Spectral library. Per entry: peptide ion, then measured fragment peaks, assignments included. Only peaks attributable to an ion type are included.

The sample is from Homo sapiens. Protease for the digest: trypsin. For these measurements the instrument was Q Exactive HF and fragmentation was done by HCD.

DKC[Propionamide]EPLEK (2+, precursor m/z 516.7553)
129.102 = 100 [y1-H2O]
84.081 = 50 [imm. K-NH3]
789.380 = 45 [y6]
486.293 = 42 [y4]
147.113 = 39 [y1]
226.118 = 34 [b2-H2O]
130.086 = 22 [y1-NH3]
86.097 = 21 [imm. L/I]
459.242 = 20 [y7++]
258.145 = 17 [y2-H2O]
276.155 = 16 [y2]
508.242 = 13 [precursor-NH3++]
244.129 = 12 [b2]
340.186 = 11 [int(EPL)]
102.055 = 10 [imm. E]
507.744 = 9 [precursor-H2O++]
597.325 = 8 [y5-H2O]
547.220 = 8 [b4]
418.176 = 7 [b3]
304.097 = 6 [int(C[Propionamide]E)]
84.045 = 5 [imm. E-H2O]
450.727 = 5 [y7-NH3++]
757.354 = 5 [b6]
886.387 = 5 [b7]
211.145 = 4 [int(PL)]
227.103 = 4 [b2-NH3]
389.240 = 4 [y3]
101.108 = 4 [imm. K]
88.040 = 3 [a1]
183.150 = 3 [int(PL-CO)]
401.151 = 3 [b3-NH3]
322.641 = 3 [b5++]
644.275 = 3 [b5]
Conf.: confident, 99%